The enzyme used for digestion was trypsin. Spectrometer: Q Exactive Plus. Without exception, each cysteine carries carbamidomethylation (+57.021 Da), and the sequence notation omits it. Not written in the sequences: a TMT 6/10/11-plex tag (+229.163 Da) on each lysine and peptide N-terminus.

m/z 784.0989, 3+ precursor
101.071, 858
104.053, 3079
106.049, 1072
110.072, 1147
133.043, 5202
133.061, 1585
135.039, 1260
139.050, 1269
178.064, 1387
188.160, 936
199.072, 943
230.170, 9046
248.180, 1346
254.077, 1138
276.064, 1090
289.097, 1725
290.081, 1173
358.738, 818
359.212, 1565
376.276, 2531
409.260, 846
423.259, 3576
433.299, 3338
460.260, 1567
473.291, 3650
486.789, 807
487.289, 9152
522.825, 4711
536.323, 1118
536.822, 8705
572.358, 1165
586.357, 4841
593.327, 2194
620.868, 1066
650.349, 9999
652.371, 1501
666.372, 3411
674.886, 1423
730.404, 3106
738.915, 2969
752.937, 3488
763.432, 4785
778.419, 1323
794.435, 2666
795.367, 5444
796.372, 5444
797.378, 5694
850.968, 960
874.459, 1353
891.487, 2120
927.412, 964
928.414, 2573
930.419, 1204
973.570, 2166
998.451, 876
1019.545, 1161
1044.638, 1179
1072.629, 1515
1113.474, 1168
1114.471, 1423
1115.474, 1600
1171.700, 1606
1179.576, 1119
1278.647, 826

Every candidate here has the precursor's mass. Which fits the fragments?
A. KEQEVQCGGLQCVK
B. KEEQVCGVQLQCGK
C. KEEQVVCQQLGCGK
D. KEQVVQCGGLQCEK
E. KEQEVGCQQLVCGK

Answer: C
Matching the b and y ions to the spectrum gives 9 for A, 10 for B, 21 for C, 2 for D and 9 for E.

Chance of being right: 99%
Assignments:
| m/z | ion |
|---|---|
| 376.276 | y1 +K |
| 433.299 | y2 +G |
| 593.327 | y3 +C |
| 650.349 | y4 +G |
| 763.432 | y5 +L |
| 891.487 | y6 +Q |
| 1019.545 | y7 +Q |
| 1179.576 | y8 +C |
| 1278.647 | y9 +V |
| 358.738 | b2++ +KE |
| 423.259 | b3++ +E |
| 973.570 | b4 +Q |
| 487.289 | b4++ |
| 1072.629 | b5 +V |
| 536.822 | b5++ |
| 1171.700 | b6 +V |
| 586.357 | b6++ |
| 666.372 | b7++ +C |
| 730.404 | b8++ +Q |
| 794.435 | b9++ +Q |
| 850.968 | b10++ +L |
| 874.459 | y6-NH3 |
| 1044.638 | a5 |
| 778.419 | precursor-NH3+++ |
| 289.097 | int(CQ) |
| 101.071 | Q immonium |
| 133.043 | C(cam) immonium |
| 230.170 | cleaved tag |